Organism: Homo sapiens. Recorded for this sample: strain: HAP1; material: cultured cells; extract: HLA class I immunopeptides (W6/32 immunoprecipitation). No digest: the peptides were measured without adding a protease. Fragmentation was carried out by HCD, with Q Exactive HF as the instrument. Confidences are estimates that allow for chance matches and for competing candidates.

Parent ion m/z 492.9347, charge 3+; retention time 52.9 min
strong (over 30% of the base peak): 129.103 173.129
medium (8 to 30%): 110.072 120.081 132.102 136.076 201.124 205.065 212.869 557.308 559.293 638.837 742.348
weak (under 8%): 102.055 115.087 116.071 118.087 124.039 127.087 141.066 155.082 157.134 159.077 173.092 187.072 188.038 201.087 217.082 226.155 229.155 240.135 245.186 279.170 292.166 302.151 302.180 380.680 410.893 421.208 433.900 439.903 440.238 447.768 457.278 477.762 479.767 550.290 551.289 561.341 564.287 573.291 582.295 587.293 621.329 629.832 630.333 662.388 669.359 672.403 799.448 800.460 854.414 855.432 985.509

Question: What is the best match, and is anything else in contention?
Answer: SLYKEGHTKGPFL
Confidence: 0.99

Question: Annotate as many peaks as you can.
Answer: 102.055 is imm E | 110.072 is imm H | 120.081 is imm F | 127.087 is int. GP-CO | 132.102 is y1 | 136.076 is imm Y | 155.082 is int. GP | 159.077 is int. EG-CO | 173.129 is a2 | 187.072 is int. EG | 201.124 is b2 | 279.170 is y2 | 292.166 is int. YK | 302.151 is int. GPF | 421.208 is int. YKE | 551.289 is b10++ | 557.308 is y10++ | 561.341 is y5 | 621.329 is b5 | 629.832 is y11-H2O++ | 630.333 is y11-NH3++ | 638.837 is y11++ | 662.388 is y6 | 799.448 is y7 | 985.509 is y9

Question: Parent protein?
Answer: Chromodomain-helicase-DNA-binding protein 3 (CHD3, Q12873), residues 777 to 789.

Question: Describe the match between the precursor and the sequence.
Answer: +3.4 ppm, based on a calculated m/z of 492.9330.